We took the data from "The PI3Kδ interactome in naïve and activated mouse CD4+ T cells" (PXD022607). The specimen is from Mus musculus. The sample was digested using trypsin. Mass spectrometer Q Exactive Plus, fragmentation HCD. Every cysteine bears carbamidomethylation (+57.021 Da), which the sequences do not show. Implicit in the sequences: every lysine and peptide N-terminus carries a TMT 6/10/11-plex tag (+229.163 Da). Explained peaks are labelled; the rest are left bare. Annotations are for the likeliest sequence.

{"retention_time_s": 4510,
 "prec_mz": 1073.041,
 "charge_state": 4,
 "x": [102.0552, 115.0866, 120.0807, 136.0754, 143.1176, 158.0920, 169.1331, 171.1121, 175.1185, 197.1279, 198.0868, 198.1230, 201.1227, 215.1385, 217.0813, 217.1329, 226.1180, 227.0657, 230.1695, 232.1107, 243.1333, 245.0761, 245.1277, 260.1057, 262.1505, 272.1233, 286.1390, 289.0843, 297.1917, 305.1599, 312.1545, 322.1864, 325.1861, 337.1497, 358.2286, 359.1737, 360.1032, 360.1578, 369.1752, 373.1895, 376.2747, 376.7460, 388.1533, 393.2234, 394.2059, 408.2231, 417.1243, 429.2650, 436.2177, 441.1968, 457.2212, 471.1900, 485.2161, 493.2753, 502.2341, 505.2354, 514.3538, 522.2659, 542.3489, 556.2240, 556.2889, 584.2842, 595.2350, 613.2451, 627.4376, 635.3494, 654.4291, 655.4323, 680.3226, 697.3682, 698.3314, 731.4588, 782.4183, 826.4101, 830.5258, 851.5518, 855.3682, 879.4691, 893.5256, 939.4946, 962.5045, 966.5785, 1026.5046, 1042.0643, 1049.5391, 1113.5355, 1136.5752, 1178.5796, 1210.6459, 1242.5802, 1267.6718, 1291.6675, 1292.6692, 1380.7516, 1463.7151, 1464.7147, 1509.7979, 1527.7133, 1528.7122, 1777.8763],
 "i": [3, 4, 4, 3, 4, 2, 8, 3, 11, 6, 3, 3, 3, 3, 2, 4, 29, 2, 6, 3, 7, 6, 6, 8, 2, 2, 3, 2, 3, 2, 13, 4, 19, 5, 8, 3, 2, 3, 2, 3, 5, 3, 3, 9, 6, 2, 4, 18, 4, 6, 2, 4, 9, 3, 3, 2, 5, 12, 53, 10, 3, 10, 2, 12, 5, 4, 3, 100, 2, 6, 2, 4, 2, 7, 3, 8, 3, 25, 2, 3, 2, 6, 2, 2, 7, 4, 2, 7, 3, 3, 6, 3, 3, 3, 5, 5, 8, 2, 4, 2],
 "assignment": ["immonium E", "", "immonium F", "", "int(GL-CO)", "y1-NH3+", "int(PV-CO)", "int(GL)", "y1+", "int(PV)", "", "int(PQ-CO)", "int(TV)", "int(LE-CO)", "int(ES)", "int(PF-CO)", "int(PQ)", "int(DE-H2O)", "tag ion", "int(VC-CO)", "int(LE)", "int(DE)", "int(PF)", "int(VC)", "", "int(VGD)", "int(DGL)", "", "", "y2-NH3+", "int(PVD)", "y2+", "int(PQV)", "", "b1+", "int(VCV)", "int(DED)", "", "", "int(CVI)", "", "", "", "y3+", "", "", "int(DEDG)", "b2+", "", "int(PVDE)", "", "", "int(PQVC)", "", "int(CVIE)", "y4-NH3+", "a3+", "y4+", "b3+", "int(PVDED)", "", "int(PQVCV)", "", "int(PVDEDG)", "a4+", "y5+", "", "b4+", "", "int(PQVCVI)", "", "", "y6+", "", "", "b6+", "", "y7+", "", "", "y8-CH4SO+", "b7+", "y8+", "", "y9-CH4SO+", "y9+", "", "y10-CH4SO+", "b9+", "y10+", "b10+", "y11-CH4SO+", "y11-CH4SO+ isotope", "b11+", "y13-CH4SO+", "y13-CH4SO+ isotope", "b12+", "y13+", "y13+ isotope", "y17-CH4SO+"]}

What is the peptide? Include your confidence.
QALIPVDEDGLEPQVCVIELGGTVGDIESM(+15.99)PFIEAFR (secure)

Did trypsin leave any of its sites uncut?
No site was missed.